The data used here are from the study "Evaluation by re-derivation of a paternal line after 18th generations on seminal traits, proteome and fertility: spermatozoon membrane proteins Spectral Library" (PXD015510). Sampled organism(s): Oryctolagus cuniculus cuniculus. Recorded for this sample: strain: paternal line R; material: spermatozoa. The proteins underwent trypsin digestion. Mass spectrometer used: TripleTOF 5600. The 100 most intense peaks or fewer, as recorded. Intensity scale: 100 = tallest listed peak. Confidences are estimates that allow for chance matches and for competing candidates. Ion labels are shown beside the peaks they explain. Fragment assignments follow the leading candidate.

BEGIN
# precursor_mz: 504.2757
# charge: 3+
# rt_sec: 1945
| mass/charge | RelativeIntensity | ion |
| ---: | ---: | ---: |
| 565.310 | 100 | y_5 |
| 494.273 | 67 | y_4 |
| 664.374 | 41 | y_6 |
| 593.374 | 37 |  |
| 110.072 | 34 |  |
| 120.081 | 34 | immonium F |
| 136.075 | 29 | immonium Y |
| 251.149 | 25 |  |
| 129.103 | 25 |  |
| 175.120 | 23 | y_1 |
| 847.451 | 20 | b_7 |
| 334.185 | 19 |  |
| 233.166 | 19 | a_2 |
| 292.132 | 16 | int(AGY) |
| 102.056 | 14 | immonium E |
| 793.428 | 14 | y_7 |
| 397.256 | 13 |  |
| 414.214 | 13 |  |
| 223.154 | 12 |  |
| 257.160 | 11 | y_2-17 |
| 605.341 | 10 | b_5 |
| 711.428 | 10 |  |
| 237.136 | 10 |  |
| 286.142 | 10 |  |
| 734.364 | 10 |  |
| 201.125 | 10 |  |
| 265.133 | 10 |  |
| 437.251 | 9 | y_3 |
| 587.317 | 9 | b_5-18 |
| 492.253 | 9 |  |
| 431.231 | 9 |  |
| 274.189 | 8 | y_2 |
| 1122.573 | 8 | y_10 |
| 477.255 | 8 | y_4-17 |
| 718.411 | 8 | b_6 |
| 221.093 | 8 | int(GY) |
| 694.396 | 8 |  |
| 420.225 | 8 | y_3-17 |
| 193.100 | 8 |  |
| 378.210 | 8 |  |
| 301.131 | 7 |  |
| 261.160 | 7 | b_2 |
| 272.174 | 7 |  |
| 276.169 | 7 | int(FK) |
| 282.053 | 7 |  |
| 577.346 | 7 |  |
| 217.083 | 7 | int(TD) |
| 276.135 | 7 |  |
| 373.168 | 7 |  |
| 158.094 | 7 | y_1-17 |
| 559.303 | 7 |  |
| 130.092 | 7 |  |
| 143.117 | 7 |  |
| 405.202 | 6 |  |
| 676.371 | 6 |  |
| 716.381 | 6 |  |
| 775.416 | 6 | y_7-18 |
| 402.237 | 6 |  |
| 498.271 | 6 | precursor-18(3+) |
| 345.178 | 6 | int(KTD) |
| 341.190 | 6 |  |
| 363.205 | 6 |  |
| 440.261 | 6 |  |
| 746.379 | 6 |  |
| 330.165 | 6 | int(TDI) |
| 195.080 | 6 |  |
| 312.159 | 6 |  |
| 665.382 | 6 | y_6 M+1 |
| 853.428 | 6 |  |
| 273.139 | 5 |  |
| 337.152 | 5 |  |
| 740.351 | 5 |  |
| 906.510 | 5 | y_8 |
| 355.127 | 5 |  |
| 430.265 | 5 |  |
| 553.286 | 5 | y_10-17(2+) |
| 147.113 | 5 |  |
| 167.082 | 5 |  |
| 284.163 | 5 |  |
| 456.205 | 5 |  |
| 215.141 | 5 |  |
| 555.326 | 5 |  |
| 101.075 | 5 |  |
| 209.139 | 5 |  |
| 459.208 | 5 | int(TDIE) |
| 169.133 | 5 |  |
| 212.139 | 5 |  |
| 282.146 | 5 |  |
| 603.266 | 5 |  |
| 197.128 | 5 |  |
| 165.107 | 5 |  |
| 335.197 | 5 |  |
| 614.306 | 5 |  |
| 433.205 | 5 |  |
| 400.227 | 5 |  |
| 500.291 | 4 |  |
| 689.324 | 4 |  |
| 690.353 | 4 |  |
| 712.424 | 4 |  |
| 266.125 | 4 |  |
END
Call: IFKTDIEVAGYVR
Est. probability: 0.90
Close rivals: -
Calculated mass: 1509.8191 Da
Intensity explained: 50%
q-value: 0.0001
Protein: Carboxypeptidase (CPVL, G1TBX4)
Protein positions: 423-435
Organism: Oryctolagus cuniculus
Order not fixed by the main ion series: I1-F2, T4-D5